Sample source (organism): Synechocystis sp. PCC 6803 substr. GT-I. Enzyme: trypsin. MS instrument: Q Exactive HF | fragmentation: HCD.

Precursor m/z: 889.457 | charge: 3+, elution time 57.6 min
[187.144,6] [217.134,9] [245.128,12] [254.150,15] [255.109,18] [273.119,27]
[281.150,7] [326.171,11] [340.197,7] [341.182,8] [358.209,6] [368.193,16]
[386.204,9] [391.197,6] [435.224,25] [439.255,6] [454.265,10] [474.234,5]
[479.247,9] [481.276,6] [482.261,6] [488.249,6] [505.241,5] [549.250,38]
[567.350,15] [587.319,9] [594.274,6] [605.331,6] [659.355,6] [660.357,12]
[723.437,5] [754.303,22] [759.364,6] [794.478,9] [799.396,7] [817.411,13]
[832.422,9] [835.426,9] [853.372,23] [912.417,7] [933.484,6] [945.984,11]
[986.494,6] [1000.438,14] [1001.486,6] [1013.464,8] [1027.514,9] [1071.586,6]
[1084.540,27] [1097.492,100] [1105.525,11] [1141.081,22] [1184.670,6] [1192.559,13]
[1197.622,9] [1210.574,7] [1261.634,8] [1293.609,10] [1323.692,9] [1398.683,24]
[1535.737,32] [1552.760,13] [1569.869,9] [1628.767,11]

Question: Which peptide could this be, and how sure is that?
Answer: GNTLLNYAGVKPDLLPFVC(cam)DASSSK
Match confidence: 99%

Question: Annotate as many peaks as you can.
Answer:
217.134 → internal-PF-CO
245.128 → internal-PF
255.109 → b3-H2O+
273.119 → b3+
326.171 → internal-PDL
341.182 → internal-KPD
358.209 → a4+
368.193 → b4-H2O+
386.204 → b4+
391.197 → internal-LNY
439.255 → internal-PDLL
454.265 → internal-KPDL
479.247 → y5+
481.276 → b5-H2O+
482.261 → b5-NH3+
549.250 → y10++
594.274 → y6+
754.303 → y7+
759.364 → b7-NH3+
832.422 → y15++
853.372 → y8+
945.984 → y18++
986.494 → b10-NH3+
1000.438 → y9+
1027.514 → y19++
1084.540 → y20++
1097.492 → y10+
1141.081 → y21++
1192.559 → y11-H2O+
1197.622 → y22++
1210.574 → y11+
1535.737 → y14+
1569.869 → b15+

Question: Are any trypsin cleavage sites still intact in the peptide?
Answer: It has none.

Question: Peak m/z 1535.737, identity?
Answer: Peak m/z 1535.737 -> y14+: the last 14 residues (PDLLPFVCDASSSK), charge 1+.

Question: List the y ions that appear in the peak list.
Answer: y5, y6, y7, y8, y9, y10, y11, y14, y15, y18, y19, y20, y21 and y22.